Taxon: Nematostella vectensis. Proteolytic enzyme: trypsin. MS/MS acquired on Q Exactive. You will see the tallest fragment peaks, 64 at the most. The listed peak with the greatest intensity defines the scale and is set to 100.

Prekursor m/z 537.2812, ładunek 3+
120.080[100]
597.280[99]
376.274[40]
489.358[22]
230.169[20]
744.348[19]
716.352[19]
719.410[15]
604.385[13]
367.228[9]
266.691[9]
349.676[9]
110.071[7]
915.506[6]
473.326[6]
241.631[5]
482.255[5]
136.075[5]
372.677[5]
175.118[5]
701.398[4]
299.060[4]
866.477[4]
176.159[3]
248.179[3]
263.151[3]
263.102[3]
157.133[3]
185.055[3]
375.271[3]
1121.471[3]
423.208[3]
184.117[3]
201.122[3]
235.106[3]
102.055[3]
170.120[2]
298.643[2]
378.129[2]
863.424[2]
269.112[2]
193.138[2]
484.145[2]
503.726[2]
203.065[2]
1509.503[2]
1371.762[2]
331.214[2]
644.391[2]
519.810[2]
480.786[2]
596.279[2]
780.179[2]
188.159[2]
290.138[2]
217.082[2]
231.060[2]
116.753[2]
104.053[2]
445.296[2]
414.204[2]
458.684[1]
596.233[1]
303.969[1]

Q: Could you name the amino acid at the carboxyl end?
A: Lysine [K].

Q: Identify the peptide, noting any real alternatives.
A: [TMT6plex]-HDDFFDDLK[TMT6plex]
Certainty: 99%

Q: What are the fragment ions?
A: 376.274 -> y1 +K[TMT6plex], 489.358 -> y2 +L, 604.385 -> y3 +D, 719.410 -> y4 +D, 866.477 -> y5 +F, 367.228 -> b1 +[TMT6plex]-H, 184.117 -> b1^2, 482.255 -> b2 +D, 241.631 -> b2^2, 597.280 -> b3 +D, 744.348 -> b4 +F, 372.677 -> b4^2, 503.726 -> b6^2 +FD, 1121.471 -> b7 +D, 701.398 -> y4-H2O, 290.138 -> b3-H2O^2, 716.352 -> a4, 203.065 -> internal DD-CO, 231.060 -> internal DD, 235.106 -> internal DF-CO, 263.102 -> internal DF, 378.129 -> internal DDF, 110.071 -> immonium H, 120.080 -> immonium F, 230.169 -> tag ion